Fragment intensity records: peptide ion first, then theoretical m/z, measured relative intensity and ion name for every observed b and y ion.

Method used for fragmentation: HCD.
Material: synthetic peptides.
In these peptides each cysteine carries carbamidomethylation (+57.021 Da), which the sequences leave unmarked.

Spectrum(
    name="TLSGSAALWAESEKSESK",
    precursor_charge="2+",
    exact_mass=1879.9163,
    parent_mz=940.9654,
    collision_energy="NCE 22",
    mz_array=[234.145,450.219,517.262,588.299,701.383,761.873,790.384,794.389,833.900,887.462,923.432,994.469,1180.548,1293.632,1364.669,1647.786,1666.792],
    intensity_array=[28,12,11,12,18,11,19,18,100,20,31,69,77,40,27,12,13],
    ion=["y2","y4","b6","b7","b8","y14++","y15++","y7","y16++","b9","y8","y9","y10","y11","y12","b16","y16"]
)

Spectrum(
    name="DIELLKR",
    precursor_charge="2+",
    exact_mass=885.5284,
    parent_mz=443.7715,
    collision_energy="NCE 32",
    mz_array=[175.119,229.118,303.214,358.161,386.258,416.298,529.382,658.425],
    intensity_array=[37,25,7,9,18,29,56,100],
    ion=["y1","b2","y2","b3","y6++","y3","y4","y5"]
)

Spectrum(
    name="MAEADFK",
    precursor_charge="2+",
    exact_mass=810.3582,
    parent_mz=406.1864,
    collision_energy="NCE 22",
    mz_array=[147.113,203.085,294.181,332.127,340.666,403.165,409.208,480.245,518.192,609.288,680.325],
    intensity_array=[4,31,37,6,2,2,4,13,7,70,100],
    ion=["y1","b2","y2","b3","y6++","b4","y3","y4","b5","y5","y6"]
)

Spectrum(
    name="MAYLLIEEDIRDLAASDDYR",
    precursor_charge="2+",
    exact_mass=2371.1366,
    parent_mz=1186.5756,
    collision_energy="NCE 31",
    mz_array=[175.119,203.085,338.182,366.148,453.209,479.232,592.316,647.823,655.268,705.336,726.305,769.858,797.342,910.427,1025.453,1078.513,1085.537,1294.639,1347.698,1462.725,1919.942],
    intensity_array=[10,2,100,11,20,7,5,30,2,4,2,6,2,12,2,4,2,10,2,7,5],
    ion=["y1","b2","y2","b3","y3","b4","b5","y11++","y5","y12++","y6","y13++","y7","y8","y9","b9","y18++","y11","b11","b12","b17"]
)

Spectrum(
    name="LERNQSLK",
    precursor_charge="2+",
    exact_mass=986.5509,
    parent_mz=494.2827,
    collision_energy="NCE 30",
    mz_array=[147.113,243.134,260.197,321.172,347.229,364.688,373.219,399.235,437.741,513.278,589.330,641.337,728.369,745.432,841.453,874.474],
    intensity_array=[100,11,19,3,7,15,16,2,7,6,3,13,56,15,65,8],
    ion=["y1","b2","y2","b5++","y3","b6++","y6++","b3","y7++","b4","y5","b5","b6","y6","b7","y7"]
)